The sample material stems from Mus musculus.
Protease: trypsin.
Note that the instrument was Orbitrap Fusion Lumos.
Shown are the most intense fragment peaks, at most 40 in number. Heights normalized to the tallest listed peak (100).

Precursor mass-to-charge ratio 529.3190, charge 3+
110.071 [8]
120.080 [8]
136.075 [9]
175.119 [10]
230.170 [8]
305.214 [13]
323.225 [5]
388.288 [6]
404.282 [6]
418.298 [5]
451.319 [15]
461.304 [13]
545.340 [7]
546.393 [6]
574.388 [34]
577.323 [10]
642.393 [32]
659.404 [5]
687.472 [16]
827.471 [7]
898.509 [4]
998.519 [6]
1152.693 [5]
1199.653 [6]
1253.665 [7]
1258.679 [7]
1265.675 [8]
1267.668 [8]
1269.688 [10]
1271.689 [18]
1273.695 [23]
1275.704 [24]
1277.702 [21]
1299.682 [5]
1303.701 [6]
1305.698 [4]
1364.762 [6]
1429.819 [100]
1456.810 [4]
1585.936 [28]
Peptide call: [+304.2071]-EGLPVALEK[+304.2071] + a sodium ion in place of a proton (+21.982 Da) (site open)
Conf.: very weak
Next best: nothing close
Measured neutral mass: 1584.935 Da
Labelled peaks: 1585.936 [precursor] | 451.319 [y1] | 305.214 [tag ion] | 1152.693 [y8]